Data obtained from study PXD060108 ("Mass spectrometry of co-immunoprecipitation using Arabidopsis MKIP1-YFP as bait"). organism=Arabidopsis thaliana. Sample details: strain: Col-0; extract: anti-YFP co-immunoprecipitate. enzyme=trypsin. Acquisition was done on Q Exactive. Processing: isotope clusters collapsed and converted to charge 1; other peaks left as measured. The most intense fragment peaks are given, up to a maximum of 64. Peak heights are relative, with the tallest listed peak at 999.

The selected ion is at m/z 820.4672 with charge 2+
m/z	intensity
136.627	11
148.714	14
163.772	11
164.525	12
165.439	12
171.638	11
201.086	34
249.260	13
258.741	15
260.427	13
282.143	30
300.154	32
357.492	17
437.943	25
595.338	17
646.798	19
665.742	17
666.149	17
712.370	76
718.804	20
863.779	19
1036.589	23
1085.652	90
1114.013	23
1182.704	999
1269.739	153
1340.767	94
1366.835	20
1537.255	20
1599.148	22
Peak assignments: y_11 = 1085.652; y_12 +P = 1182.704; y_13 +S = 1269.739; y_14 +A = 1340.767; b_2 +EA = 201.086; b_3 +V = 300.154; b_3-H2O = 282.143
Best hit: EAVASPPTTVVSAALVK (prob. 0.90)
Precursor mass error: +0.4 ppm
Intensity explained: 76%
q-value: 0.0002
Observed mass: 1638.920 Da
Residues whose order the peaks leave open: E1-A2, P7-K17